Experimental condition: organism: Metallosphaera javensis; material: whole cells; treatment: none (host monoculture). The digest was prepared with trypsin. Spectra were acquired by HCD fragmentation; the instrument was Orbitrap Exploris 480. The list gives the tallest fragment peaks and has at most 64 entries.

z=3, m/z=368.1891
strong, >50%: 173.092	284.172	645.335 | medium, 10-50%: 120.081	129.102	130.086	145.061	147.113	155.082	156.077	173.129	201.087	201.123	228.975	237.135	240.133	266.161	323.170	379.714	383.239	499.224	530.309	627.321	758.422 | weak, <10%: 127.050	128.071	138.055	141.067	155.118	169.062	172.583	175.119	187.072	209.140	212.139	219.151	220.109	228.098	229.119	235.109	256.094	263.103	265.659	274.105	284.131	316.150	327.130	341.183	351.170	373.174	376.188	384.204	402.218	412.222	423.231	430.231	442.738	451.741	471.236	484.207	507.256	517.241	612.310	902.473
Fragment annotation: [(147.113, "y1"), (284.172, "y2"), (383.239, "y3"), (530.309, "y4"), (265.659, "y4^2"), (645.335, "y5"), (323.170, "y5^2"), (758.422, "y6"), (379.714, "y6^2"), (423.231, "y7^2"), (902.473, "y8"), (451.741, "y8^2"), (201.087, "b2"), (129.102, "y1-H2O"), (130.086, "y1-NH3"), (266.161, "y2-H2O"), (627.321, "y5-H2O"), (442.738, "y8-H2O^2"), (507.256, "y9-H2O^2"), (327.130, "b4-H2O"), (173.092, "a2"), (127.050, "internal GS-H2O"), (145.061, "internal GS"), (169.062, "internal EG-H2O"), (173.129, "internal SL-CO"), (187.072, "internal EG"), (201.123, "internal SL"), (209.140, "internal VH-CO"), (229.119, "internal LD"), (235.109, "internal DF-CO"), (237.135, "internal VH"), (256.094, "internal EGS-H2O"), (263.103, "internal DF"), (274.105, "internal EGS"), (316.150, "internal SLD"), (373.174, "internal GSLD"), (376.188, "internal LDF"), (384.204, "internal FVH"), (120.081, "imm. F")]
Putative IDs: {"AEGSLDFVHK": "99%"}
Calculated mass: 1101.5455 Da; Mass error: -0.0 ppm; Intensity explained: 81%; Bond coverage: 8 of 9; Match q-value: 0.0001